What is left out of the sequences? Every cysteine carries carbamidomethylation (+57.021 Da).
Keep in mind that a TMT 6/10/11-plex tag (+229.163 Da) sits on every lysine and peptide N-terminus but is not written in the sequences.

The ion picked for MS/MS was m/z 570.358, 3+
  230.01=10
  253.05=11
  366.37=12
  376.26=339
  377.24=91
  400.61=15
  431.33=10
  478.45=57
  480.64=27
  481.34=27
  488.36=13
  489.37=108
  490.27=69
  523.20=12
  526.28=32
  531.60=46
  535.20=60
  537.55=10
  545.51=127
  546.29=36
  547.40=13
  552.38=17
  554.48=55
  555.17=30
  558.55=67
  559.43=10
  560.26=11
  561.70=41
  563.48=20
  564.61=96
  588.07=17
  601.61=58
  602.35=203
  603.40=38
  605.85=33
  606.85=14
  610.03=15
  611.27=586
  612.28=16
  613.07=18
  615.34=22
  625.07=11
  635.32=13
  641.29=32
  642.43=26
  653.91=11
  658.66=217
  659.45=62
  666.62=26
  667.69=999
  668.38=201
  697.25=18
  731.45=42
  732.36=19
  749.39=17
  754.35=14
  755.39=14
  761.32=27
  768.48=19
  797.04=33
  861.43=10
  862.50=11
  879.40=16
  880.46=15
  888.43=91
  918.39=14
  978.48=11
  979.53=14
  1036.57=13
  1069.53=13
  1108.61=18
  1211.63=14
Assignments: 376.26 = y1, 489.37 = y2, 602.35 = y3, 554.48 = b6^2, 611.27 = b7^2, 667.69 = b8^2, 545.51 = b6-H2O^2, 658.66 = b8-H2O^2, 564.61 = precursor-H2O^3, 377.24 = y1 isotope, 603.40 = y3 isotope
Candidate peptides:
* NDAGKYILK | 80%

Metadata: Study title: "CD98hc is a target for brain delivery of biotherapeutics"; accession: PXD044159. Source organism: Homo sapiens. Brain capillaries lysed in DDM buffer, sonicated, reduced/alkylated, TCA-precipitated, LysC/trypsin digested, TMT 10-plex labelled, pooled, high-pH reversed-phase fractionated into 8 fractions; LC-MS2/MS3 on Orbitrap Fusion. Enzyme used for proteolysis: trypsin. Instrument = Orbitrap Fusion; fragmentation = CID. Low-resolution MS/MS; allow 0.5 m/z on fragment masses.